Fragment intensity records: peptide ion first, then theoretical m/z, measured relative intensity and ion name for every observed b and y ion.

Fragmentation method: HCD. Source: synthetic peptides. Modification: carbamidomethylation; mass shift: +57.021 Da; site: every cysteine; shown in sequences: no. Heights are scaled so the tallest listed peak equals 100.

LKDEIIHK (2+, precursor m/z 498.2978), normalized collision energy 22
147.113 17 y1
242.186 42 b2
284.172 15 y2
357.213 9 b3
397.256 7 y3
425.245 6 b7 2+
441.756 42 y7 2+
486.256 5 b4
510.340 6 y4
599.340 5 b5
639.382 10 y5
712.424 9 b6
754.409 100 y6
849.483 18 b7
882.504 3 y7

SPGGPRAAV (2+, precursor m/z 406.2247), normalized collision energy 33
118.086 4 y1
185.092 9 b2
242.114 3 b3
362.709 41 y8 2+
513.314 10 y5
570.336 19 y6
627.357 100 y7
694.363 2 b8
724.410 6 y8

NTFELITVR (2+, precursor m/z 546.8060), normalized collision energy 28
175.119 6 y1
216.098 38 b2
274.187 4 y2
363.166 7 b3
375.235 27 y3
439.261 5 y7 2+
488.319 35 y4
489.785 2 y8 2+
492.209 8 b4
601.403 47 y5
605.293 3 b5
730.446 76 y6
877.514 100 y7
978.562 3 y8

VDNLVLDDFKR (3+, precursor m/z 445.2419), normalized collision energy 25
175.119 5 y1
215.103 29 b2
225.645 8 y3 2+
283.158 4 y4 2+
303.214 2 y2
329.146 14 b3
340.672 6 y5 2+
397.214 34 y6 2+
442.230 15 b4
446.748 44 y7 2+
450.282 5 y3
503.290 19 y8 2+
541.298 2 b5
560.311 51 y9 2+
565.309 12 y4
617.825 100 y10 2+
680.336 38 y5
793.420 79 y6
892.489 42 y7
1005.573 4 y8

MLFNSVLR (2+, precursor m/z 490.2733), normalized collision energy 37
175.119 21 y1
245.132 17 b2
288.203 6 y2
387.271 5 y3
474.303 15 y4
588.346 41 y5
735.415 100 y6
848.499 24 y7

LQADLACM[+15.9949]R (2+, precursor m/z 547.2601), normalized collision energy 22
242.150 56 b2
313.187 11 b3
322.154 2 y2
428.214 6 b4
482.185 10 y3
490.718 13 y8 2+
541.298 5 b5
553.222 19 y4
612.335 2 b6
666.306 11 y5
781.333 21 y6
852.370 100 y7
980.429 2 y8

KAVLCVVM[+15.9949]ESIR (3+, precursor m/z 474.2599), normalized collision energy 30
175.119 11 y1
200.139 1 b2
286.665 15 b5 2+
288.203 5 y2
299.208 10 b3
326.160 9 y5 2+
336.199 3 b6 2+
375.235 22 y3
375.694 11 y6 2+
385.733 1 b7 2+
412.292 24 b4
504.278 51 y4
572.323 67 b5
651.313 100 y5
671.391 80 b6
750.381 35 y6
770.459 14 b7
849.450 6 y7